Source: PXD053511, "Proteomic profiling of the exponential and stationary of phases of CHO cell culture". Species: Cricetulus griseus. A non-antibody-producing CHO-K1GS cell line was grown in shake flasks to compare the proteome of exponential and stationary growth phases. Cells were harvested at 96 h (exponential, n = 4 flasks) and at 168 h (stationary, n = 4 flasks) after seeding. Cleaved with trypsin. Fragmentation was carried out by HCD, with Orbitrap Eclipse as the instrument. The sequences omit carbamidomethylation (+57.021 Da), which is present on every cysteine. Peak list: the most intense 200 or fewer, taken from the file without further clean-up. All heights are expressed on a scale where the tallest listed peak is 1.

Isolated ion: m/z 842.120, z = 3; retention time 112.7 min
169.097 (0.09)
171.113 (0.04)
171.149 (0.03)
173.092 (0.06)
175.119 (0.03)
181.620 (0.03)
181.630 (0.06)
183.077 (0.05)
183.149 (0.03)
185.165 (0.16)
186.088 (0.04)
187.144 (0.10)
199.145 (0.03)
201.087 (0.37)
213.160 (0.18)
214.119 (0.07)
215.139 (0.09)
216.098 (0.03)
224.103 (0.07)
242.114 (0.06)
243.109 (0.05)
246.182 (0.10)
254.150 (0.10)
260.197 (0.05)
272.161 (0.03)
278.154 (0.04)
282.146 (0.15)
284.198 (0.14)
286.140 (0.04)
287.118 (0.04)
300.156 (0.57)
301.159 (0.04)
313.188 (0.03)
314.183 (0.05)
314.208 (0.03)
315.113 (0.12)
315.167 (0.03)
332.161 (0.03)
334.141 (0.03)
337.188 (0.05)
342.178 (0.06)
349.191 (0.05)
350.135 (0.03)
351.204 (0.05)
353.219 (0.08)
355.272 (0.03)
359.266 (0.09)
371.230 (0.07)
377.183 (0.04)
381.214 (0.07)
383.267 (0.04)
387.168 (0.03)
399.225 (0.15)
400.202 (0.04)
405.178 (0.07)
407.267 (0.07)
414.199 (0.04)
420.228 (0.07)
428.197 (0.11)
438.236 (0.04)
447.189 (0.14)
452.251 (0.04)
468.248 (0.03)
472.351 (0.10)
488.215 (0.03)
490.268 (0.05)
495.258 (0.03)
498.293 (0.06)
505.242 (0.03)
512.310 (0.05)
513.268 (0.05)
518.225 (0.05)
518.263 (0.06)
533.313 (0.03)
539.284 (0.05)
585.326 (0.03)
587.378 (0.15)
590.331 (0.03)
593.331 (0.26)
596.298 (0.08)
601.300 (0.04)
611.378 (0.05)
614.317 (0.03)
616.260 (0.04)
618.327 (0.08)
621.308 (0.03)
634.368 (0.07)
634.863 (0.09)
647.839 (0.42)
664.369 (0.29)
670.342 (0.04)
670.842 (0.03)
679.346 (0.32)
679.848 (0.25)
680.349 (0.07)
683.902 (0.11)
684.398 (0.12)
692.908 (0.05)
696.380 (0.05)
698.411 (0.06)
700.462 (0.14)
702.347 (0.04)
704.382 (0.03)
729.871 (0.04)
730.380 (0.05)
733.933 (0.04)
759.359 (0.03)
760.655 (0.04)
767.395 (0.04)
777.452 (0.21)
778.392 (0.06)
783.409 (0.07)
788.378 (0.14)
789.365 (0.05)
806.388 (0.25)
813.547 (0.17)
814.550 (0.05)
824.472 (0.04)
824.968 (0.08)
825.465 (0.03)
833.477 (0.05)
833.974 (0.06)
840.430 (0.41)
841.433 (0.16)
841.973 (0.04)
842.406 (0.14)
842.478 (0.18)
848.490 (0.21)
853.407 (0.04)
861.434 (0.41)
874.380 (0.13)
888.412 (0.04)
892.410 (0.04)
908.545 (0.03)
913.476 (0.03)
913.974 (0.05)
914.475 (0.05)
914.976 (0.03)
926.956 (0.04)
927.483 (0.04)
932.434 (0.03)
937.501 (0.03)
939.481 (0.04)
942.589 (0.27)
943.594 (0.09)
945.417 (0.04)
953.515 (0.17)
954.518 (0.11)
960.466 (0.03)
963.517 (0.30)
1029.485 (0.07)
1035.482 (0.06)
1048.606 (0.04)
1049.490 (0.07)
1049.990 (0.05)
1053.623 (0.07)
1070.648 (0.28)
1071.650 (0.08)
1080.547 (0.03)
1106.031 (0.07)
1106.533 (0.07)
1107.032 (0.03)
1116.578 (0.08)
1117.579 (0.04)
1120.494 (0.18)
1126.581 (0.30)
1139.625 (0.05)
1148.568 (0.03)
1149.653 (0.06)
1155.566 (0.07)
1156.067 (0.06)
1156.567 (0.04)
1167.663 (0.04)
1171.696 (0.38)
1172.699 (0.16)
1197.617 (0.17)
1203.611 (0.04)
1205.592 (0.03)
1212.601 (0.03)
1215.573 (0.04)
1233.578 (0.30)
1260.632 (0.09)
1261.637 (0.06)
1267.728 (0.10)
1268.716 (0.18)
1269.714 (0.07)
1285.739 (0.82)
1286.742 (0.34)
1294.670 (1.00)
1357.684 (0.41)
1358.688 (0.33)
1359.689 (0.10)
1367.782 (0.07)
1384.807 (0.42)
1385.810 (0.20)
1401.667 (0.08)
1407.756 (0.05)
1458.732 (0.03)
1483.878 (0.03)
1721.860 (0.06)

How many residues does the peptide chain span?
It contains 25 residues.

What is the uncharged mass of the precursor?
Applying (m/z − 1.00728) × 3 yields 2523.338 Da.

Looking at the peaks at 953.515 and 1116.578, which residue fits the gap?
They sit 163.063 apart, and that matches tyrosine (Y) (residue mass 163.063).

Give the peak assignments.
278.154 is y(2) +MK | 349.191 is y(3) +A | 420.228 is y(4) +A | 533.313 is y(5) +I | 696.380 is y(6) +Y | 783.409 is y(7) +S | 840.430 is y(8) +G | 953.515 is y(9) +I | 1116.578 is y(10) +Y | 1203.611 is y(11) +S | 1260.632 is y(12) +G | 1357.684 is y(13) +P | 679.346 is y(13)++ | 1458.732 is y(14) +T | 729.871 is y(14)++ | 913.974 is y(18)++ | 213.160 is b(2) +LV | 284.198 is b(3) +A | 383.267 is b(4) +V | 498.293 is b(5) +D | 611.378 is b(6) +I | 698.411 is b(7) +S | 908.545 is b(9) +PI | 1167.663 is b(12) +GTT | 332.161 is y(3)-NH3 | 670.342 is y(13)-H2O++ | 1197.617 is y(24)-NH3++ | 777.452 is b(8)-H2O | 1048.606 is b(11)-H2O | 1149.653 is b(12)-H2O | 185.165 is a(2) | 355.272 is a(4) | 670.842 is y(13)-H2O++ iso1 | 679.848 is y(13)++ iso1 | 680.349 is y(13)++ iso2 | 730.380 is y(14)++ iso1 | 841.433 is y(8) iso1 | 914.475 is y(18)++ iso1 | 914.976 is y(18)++ iso2 | 954.518 is y(9) iso1 | 1117.579 is y(10) iso1 | 1261.637 is y(12) iso1 | 1358.688 is y(13) iso1 | 1359.689 is y(13) iso2

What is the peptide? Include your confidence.
LVAVDISPIGTTPGSYIGSYIAAMK, very high, 98%
Likely interfering peptide: GQGVYLGMPGCLPAYDALAGEFIK, charge 3, m/z 843.09; its peaks: 186.088 is b(2) | 243.109 is b(3) | 260.197 is y(2) | 342.178 is b(4) | 407.267 is y(3) | 505.242 is b(5) | 593.331 is y(5) | 618.327 is b(6) | 664.369 is y(6) | 806.388 is b(8) | 848.490 is y(8) | 960.466 is b(10) | 963.517 is y(9) | 1120.494 is b(11) | 1126.581 is y(10) | 1233.578 is b(12) | 1294.670 is y(12) | 1401.667 is b(14) | 1407.756 is y(13) | 1721.860 is y(16)